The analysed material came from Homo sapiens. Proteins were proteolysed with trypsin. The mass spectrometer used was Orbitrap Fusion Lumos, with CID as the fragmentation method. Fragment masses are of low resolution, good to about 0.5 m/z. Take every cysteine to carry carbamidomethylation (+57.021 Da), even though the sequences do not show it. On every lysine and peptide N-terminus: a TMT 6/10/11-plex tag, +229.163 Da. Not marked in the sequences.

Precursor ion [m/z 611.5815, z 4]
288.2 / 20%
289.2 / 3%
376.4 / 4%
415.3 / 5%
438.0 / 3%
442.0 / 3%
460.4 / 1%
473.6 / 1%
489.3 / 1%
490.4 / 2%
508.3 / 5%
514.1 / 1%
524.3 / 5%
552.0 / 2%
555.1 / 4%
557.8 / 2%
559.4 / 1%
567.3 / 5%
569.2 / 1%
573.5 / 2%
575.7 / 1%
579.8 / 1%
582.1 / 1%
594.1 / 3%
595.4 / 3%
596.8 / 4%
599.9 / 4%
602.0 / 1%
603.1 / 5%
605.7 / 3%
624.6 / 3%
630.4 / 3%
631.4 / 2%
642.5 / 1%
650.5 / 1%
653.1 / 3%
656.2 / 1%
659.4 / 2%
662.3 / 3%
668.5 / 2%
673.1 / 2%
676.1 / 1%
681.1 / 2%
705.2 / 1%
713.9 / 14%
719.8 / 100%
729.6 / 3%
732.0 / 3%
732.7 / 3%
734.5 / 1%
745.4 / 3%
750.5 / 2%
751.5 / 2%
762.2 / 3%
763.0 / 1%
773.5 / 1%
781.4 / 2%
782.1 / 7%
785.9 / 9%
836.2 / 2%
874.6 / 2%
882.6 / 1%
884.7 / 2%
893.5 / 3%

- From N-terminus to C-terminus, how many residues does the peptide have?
  20 amino acid residues.

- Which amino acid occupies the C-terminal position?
  Arginine [R].

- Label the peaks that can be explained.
  y_2: 288.2
y_6: 630.4
y_7: 745.4
y_14++: 785.9
b_2: 415.3
b_6: 874.6
b_11++: 732.0
b_18+++: 719.8
b_18-NH3+++ or b_18-H2O+++: 713.9

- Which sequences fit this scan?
  ANPFNTPHLQLVHDGLGDLR - 0.99